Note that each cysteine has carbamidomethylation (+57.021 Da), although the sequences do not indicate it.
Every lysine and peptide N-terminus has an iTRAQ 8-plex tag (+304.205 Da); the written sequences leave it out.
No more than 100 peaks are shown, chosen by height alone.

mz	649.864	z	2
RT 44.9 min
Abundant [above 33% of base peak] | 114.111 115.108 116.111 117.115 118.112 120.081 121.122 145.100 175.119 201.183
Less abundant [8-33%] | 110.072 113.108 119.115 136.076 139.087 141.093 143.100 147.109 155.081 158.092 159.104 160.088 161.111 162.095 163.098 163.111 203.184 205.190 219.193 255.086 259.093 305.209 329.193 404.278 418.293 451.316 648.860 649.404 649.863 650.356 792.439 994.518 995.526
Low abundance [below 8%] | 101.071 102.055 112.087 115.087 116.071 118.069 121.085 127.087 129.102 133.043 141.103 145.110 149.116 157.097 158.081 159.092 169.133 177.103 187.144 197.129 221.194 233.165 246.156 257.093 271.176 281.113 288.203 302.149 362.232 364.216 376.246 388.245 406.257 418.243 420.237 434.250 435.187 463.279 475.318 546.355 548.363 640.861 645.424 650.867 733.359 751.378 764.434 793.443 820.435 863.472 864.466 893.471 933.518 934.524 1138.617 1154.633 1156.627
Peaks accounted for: 102.055 (imm E); 112.087 (imm R-NH3); 113.108 (reporter ion); 114.111 (reporter ion); 115.108 (reporter ion); 116.111 (reporter ion); 117.115 (reporter ion); 118.112 (reporter ion); 119.115 (reporter ion); 121.122 (reporter ion); 158.092 (y1-NH3); 175.119 (y1); 271.176 (y2-NH3); 288.203 (y2); 406.257 (b1); 418.243 (y3-NH3); 548.363 (y4); 640.861 (parent-H2O(2+)); 649.863 (parent(2+)); 733.359 (b4-H2O); 751.378 (b4); 764.434 (y6); 864.466 (b5); 893.471 (y7)
Candidate peptides:
* TEDTIFLR (confidence 90%)
Modified residues: only the fixed ones
Calculated mass: 1297.7185 Da
Share of listed intensity explained: 42%
Measured neutral mass: 1297.713 Da

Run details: The biological material was derived from Homo sapiens. Tissue ground in liquid nitrogen, extracted in SDS/DTT/Tris buffer at 95 °C with sonication, tryptic digestion, iTRAQ labelling, LC-MS/MS on a Q Exactive. Sample conditions: material: uterosacral ligament connective tissue. Protein digestion was performed with trypsin. Run on Q Exactive.